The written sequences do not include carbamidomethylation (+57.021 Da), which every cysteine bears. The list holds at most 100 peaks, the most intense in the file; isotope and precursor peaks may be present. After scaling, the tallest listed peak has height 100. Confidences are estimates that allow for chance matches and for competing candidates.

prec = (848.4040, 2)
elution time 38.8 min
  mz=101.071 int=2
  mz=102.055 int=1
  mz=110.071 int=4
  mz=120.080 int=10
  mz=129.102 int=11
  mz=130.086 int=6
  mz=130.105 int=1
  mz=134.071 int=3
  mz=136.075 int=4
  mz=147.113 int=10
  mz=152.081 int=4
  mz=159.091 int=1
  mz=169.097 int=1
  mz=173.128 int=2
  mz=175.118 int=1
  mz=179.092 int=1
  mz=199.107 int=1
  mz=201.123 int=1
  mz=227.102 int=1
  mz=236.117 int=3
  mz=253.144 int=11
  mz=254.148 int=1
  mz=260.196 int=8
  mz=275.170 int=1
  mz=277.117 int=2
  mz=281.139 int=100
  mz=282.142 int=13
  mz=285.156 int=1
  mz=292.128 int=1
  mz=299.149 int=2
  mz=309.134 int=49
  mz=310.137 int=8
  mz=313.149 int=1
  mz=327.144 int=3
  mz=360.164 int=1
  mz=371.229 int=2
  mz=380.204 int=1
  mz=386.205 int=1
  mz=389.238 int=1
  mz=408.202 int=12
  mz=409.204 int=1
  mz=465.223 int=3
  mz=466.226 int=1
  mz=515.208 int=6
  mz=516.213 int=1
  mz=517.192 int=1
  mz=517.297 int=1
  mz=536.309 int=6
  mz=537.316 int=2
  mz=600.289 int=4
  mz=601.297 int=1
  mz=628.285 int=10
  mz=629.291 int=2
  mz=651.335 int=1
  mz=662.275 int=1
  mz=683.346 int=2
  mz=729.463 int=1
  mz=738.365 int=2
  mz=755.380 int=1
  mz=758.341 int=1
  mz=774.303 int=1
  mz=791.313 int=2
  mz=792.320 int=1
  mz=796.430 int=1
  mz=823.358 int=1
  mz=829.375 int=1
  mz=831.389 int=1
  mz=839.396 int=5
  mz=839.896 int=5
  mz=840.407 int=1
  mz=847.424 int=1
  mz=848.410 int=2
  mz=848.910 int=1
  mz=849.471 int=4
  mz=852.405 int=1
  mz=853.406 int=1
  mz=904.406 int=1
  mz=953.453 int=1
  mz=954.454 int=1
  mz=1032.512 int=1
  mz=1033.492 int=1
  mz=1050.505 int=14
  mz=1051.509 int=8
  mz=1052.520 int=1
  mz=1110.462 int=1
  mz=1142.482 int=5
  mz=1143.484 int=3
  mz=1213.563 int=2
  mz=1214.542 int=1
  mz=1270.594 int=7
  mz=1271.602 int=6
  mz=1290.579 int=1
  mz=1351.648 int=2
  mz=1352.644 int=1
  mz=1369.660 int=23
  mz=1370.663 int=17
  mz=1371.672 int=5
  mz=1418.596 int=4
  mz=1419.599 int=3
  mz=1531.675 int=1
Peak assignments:
m/z 147.113: y1 +K
m/z 260.196: y2 +L
m/z 389.238: y3 +E
m/z 536.309: y4 +F
m/z 651.335: y5 +D
m/z 738.365: y6 +S
m/z 852.405: y7 +N
m/z 953.453: y8 +T
m/z 1050.505: y9 +P
m/z 1213.563: y10 +Y
m/z 1270.594: y11 +G
m/z 1369.660: y12 +V
m/z 327.144: b2 +(ac)-HF
m/z 129.102: y1-H2O
m/z 130.086: y1-NH3
m/z 371.229: y3-H2O
m/z 1351.648: y12-H2O
m/z 309.134: b2-H2O
m/z 408.202: b3-H2O
m/z 465.223: b4-H2O
m/z 628.285: b5-H2O
m/z 1142.482: b10-H2O
m/z 1418.596: b12-H2O
m/z 1531.675: b13-H2O
m/z 152.081: a1
m/z 299.149: a2
m/z 839.396: p-H2O 2+
m/z 199.107: internal PT
m/z 277.117: internal FE
m/z 313.149: internal PTN
m/z 515.208: internal PTNSD
m/z 662.275: internal PTNSDF
m/z 102.055: imm E
m/z 110.071: imm H
m/z 120.080: imm F
m/z 136.075: imm Y
m/z 130.105: y1-H2O 13C
m/z 310.137: b2-H2O 13C
m/z 409.204: b3-H2O 13C
m/z 466.226: b4-H2O 13C
m/z 516.213: internal PTNSD 13C
m/z 537.316: y4 13C
m/z 629.291: b5-H2O 13C
m/z 839.896: p-H2O 2+ 13C
m/z 954.454: y8 13C
m/z 1051.509: y9 13C
m/z 1052.520: y9 13C2
m/z 1143.484: b10-H2O 13C
m/z 1271.602: y11 13C
m/z 1352.644: y12-H2O 13C
m/z 1370.663: y12 13C
m/z 1371.672: y12 13C2
m/z 1419.599: b12-H2O 13C
Peptide matches:
#1 (ac)-HFVGYPTNSDFELK (0.99)
Modified residues: acetylation on the N-terminus
Elemental formula: C79H110N18O24
Theoretical neutral mass: 1694.7940 Da
Mass error: -0.3 ppm
Share of listed intensity explained: 62%
Protein: Prostaglandin reductase 1 (PTGR1, Q14914)
Protein positions: 12-25
Organism: Homo sapiens
Order taken from the database: H1-F2

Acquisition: Species of origin: Homo sapiens. Sample conditions: run type: fraction series; strain: MHCC97H; material: cells; health: hepatocellular carcinoma; method: Q Exactive, data-dependent LC-MS/MS. Fragmentation method: HCD.